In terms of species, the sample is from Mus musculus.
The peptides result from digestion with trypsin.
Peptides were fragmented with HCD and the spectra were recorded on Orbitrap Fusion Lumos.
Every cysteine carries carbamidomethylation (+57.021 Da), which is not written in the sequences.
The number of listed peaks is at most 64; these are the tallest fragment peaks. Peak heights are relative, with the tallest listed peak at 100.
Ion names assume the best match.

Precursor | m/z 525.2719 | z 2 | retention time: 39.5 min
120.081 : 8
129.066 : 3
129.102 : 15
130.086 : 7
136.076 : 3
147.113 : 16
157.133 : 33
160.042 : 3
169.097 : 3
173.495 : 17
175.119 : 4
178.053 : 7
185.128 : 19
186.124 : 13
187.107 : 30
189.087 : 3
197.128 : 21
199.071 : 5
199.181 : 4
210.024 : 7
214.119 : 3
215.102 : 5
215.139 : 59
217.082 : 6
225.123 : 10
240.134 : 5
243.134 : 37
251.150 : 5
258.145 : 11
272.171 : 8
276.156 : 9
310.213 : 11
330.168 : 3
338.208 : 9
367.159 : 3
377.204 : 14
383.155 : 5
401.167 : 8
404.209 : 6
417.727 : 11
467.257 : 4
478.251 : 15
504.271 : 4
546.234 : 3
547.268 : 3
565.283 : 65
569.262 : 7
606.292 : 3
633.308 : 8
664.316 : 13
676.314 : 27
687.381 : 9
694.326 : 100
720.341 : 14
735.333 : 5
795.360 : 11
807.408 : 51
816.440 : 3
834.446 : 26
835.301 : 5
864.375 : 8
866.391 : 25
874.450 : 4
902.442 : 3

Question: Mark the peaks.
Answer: 147.113 -> y1 +K, 276.156 -> y2 +E, 377.204 -> y3 +T, 478.251 -> y4 +T, 565.283 -> y5 +S, 694.326 -> y6 +E, 807.408 -> y7 +I, 404.209 -> y7^2, 243.134 -> b2 +EL, 129.102 -> y1-H2O, 130.086 -> y1-NH3, 258.145 -> y2-H2O, 547.268 -> y5-H2O, 676.314 -> y6-H2O, 225.123 -> b2-H2O, 338.208 -> b3-H2O, 215.139 -> a2, 189.087 -> internal ST

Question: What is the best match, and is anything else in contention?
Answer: ELIESTTEK
Probability correct: 99%
Looks chimeric with: ESLSEVEEK (2+, m/z 525.25): 217.082 -> b2, 330.168 -> b3, 504.271 -> y4, 633.308 -> y5, 720.341 -> y6